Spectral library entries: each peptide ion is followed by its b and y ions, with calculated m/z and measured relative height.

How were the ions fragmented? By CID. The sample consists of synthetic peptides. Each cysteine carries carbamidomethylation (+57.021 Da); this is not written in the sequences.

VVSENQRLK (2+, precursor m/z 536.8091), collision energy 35
199.144 153 b2; 260.197 33 y2; 286.176 42 b3; 329.703 56 y5²⁺; 394.225 67 y6²⁺
407.214 30 b7²⁺; 415.219 51 b4; 416.298 71 y3; 437.741 999 y7²⁺; 463.756 65 b8²⁺
487.275 620 y8²⁺; 544.357 63 y4; 657.320 12 b6; 658.399 383 y5; 787.442 118 y6
813.421 63 b7; 874.474 625 y7; 926.505 129 b8; 973.543 21 y8

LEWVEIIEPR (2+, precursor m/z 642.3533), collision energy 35
243.134 139 b2; 272.172 622 y2; 314.195 2 y5²⁺; 401.214 982 y3; 429.213 258 b3
514.298 663 y4; 521.290 552 y8²⁺; 528.282 335 b4; 585.811 32 y9²⁺; 627.382 484 y5
657.324 203 b5; 756.425 933 y6; 770.408 602 b6; 855.493 452 y7; 883.492 999 b7
1012.535 572 b8; 1041.573 583 y8; 1109.588 13 b9; 1170.615 11 y9

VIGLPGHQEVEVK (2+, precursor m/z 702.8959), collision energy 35
213.160 17 b2; 246.181 32 y2; 270.181 154 b3; 366.200 1 y6²⁺; 375.224 11 y3
383.265 63 b4; 434.730 21 y7²⁺; 463.241 3 y8²⁺; 466.253 3 b9²⁺; 474.292 30 y4
480.318 8 b5; 511.767 265 y9²⁺; 537.340 3 b6; 568.309 29 y10²⁺; 580.309 14 b11²⁺
596.820 217 y11²⁺; 603.335 12 y5; 653.362 43 y12²⁺; 674.398 26 b7; 731.393 25 y6
802.457 12 b8; 868.452 25 y7; 925.474 43 y8; 931.500 32 b9; 1022.527 999 y9
1030.568 30 b10; 1135.611 4 y10; 1159.611 93 b11; 1192.632 72 y11; 1258.679 47 b12
1305.716 2 y12

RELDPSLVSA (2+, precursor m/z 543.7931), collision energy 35
177.087 175 y2; 276.155 75 y3; 286.151 1 b2; 306.161 2 b5²⁺; 349.677 2 b6²⁺
389.239 13 y4; 399.235 15 b3; 406.219 82 b7²⁺; 455.753 878 b8²⁺; 499.269 999 b9²⁺
514.262 88 b4; 573.324 62 y6; 611.315 2 b5; 688.351 8 y7; 698.347 21 b6
801.435 1 y8; 811.431 271 b7; 910.499 618 b8; 997.531 3 b9

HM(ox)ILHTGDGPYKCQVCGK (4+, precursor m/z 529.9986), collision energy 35
204.134 12 y2; 232.120 1 y4²⁺; 256.138 3 b4²⁺; 269.471 4 b7³⁺; 285.102 15 b2
296.150 3 y5²⁺; 307.813 2 b8³⁺; 324.668 58 b5²⁺; 326.820 1 b9³⁺; 348.165 2 y8³⁺
359.171 3 b10³⁺; 364.165 30 y3; 375.192 29 b6²⁺; 376.165 71 y6²⁺; 380.516 5 y9³⁺
398.186 13 b3; 399.523 6 y10³⁺; 403.703 7 b7²⁺; 437.866 7 y11³⁺; 440.212 16 y7²⁺
456.224 4 b12³⁺; 456.873 10 y12³⁺; 461.216 74 b8²⁺; 463.233 42 y4; 489.727 24 b9²⁺
490.555 43 y13³⁺; 509.567 999 b13³⁺; 511.270 63 b4; 536.242 8 y14³⁺; 538.253 5 b10²⁺
552.254 6 b14³⁺; 570.270 21 y9²⁺; 573.936 29 y15³⁺; 585.276 14 b15³⁺; 591.292 40 y5
598.781 224 y10²⁺; 611.631 41 y16³⁺; 619.785 71 b11²⁺; 638.620 17 b16³⁺; 648.329 34 b5
656.295 30 y11²⁺; 660.643 79 y17³⁺; 683.832 36 b12²⁺; 684.805 57 y12²⁺; 735.329 147 y13²⁺
749.376 2 b6; 751.323 98 y6; 763.848 3 b13²⁺; 803.859 24 y14²⁺; 806.398 1 b7
827.877 2 b14²⁺; 860.401 7 y15²⁺; 877.411 7 b15²⁺; 879.418 11 y7; 921.425 3 b8
957.426 1 b16²⁺; 978.446 2 b9; 990.460 1 y17²⁺; 1042.481 1 y8; 1196.555 1 y10

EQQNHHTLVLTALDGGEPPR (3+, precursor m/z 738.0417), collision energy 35
258.108 12 b2; 272.172 13 y2; 278.148 3 y5²⁺; 319.138 4 b5²⁺; 364.172 8 y7²⁺
369.224 343 y3; 386.167 9 b3; 420.714 7 y8²⁺; 438.191 21 b7²⁺; 456.233 11 y9²⁺
494.733 36 b8²⁺; 498.267 32 y4; 500.210 17 b4; 544.268 130 b9²⁺; 555.289 109 y5
563.299 19 y11²⁺; 600.810 221 b10²⁺; 612.310 246 y6; 637.269 34 b5; 651.333 152 b11²⁺
669.375 116 y13²⁺; 686.852 187 b12²⁺; 727.337 313 y7; 743.394 31 b13²⁺; 774.328 54 b6
788.428 15 y15²⁺; 800.908 406 b14²⁺; 829.418 163 b15²⁺; 840.421 240 y8; 856.958 21 y16²⁺
857.929 104 b16²⁺; 875.375 35 b7; 911.458 109 y9; 913.979 219 y17²⁺; 922.450 999 b17²⁺
970.977 31 b18²⁺; 988.460 15 b8; 1012.506 128 y10; 1019.503 35 b19²⁺; 1087.528 34 b9
1125.590 49 y11; 1200.612 18 b10; 1224.658 18 y12; 1301.660 6 b11; 1372.697 4 b12
1575.849 1 y15

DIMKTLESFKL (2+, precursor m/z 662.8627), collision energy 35
229.118 214 b2; 260.197 332 y2; 295.154 28 b5²⁺; 312.174 20 y5²⁺; 360.159 100 b3
407.265 142 y3; 416.218 13 b7²⁺; 419.239 135 y7²⁺; 459.734 53 b8²⁺; 483.287 225 y8²⁺
488.254 130 b4; 494.297 485 y4; 533.268 90 b9²⁺; 548.807 656 y9²⁺; 589.301 271 b5
597.315 753 b10²⁺; 605.349 761 y10²⁺; 623.340 336 y5; 702.385 170 b6; 736.424 285 y6
831.428 399 b7; 837.472 999 y7; 918.460 185 b8; 965.567 622 y8; 1065.529 726 b9
1096.607 293 y9; 1193.623 125 b10; 1209.691 2 y10

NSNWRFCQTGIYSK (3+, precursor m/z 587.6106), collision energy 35
199.108 12 y3²⁺; 202.082 113 b2; 234.145 33 y2; 284.160 14 y5²⁺; 316.125 34 b3
329.656 40 b5²⁺; 397.208 42 y3; 398.714 65 y7²⁺; 403.191 27 b6²⁺; 478.729 46 y8²⁺
483.206 65 b7²⁺; 502.204 62 b4; 510.292 58 y4; 547.235 130 b8²⁺; 552.263 251 y9²⁺
567.314 261 y5; 597.759 36 b9²⁺; 626.270 15 b10²⁺; 630.314 258 y10²⁺; 658.306 43 b5
668.361 150 y6; 723.353 599 y11²⁺; 764.344 32 b12²⁺; 780.375 999 y12²⁺; 796.420 98 y7
805.374 33 b6; 807.860 25 b13²⁺; 823.891 211 y13²⁺; 956.451 44 y8; 965.405 11 b7
1093.463 3 b8; 1103.519 22 y9